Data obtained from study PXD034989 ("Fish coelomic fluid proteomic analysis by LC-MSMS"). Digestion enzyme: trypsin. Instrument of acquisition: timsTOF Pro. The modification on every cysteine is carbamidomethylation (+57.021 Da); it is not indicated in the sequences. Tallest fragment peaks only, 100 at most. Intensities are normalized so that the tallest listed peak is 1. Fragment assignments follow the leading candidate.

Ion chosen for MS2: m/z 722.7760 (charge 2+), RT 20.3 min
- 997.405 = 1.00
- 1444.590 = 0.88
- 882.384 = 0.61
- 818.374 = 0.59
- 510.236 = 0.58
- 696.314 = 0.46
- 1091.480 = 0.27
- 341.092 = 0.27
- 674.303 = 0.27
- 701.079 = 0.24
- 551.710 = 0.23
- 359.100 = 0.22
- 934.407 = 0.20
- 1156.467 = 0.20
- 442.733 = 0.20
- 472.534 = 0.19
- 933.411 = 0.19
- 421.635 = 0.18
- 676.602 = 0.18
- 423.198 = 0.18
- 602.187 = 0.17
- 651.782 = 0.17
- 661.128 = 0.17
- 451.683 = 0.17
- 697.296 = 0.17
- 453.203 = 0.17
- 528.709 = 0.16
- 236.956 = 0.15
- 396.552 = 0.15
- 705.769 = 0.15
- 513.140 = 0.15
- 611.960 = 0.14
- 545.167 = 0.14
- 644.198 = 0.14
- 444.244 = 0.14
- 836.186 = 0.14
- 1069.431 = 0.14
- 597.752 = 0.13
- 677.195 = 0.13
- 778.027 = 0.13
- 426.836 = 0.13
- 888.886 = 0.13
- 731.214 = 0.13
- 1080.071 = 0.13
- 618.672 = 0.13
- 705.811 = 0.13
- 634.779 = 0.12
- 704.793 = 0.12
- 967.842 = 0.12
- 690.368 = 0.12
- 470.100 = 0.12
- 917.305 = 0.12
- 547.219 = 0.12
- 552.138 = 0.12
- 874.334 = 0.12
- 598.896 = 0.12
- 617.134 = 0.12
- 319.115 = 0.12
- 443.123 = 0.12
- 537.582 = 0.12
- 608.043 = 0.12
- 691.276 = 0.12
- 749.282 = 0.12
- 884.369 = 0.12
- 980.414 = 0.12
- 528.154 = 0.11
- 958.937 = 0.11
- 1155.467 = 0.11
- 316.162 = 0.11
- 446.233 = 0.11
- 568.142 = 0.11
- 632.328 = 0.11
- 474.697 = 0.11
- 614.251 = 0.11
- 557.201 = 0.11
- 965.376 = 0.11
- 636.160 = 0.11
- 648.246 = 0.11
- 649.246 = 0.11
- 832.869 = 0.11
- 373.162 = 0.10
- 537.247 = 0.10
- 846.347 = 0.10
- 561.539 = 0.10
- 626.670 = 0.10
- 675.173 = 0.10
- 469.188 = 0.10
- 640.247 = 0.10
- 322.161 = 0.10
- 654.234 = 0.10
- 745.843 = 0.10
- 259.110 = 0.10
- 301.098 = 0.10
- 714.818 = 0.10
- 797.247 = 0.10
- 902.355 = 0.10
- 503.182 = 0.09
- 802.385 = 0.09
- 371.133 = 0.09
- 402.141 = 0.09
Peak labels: 322.161 = y2, 359.100 = b3-H2O, 423.198 = y3, 446.233 = y4-CH4SO, 510.236 = y4, 545.167 = b5-H2O, 602.187 = b6-H2O, 649.246 = y11-H2O^2+, 696.314 = y5, 882.384 = y7, 917.305 = b8-H2O, 933.411 = y8-CH4SO, 934.407 = y8-CH4SO isotope, 997.405 = y8, 1091.480 = y10-CH4SO, 1155.467 = y10
Candidates, best first:
1. ECSADGEWSTM[+15.9949]R [99%]
Modifications: oxidation on M11; Theoretical neutral mass: 1443.5395 Da; Precursor error: -1.4 ppm; Bonds covered: 7 of 11; From protein: C3/C5 convertase (nudt8, A0A673ZXK2); Position in protein: 99-110; Residues whose order the peaks leave open: E1-C2, S3-A4, G6-E7, M11-R12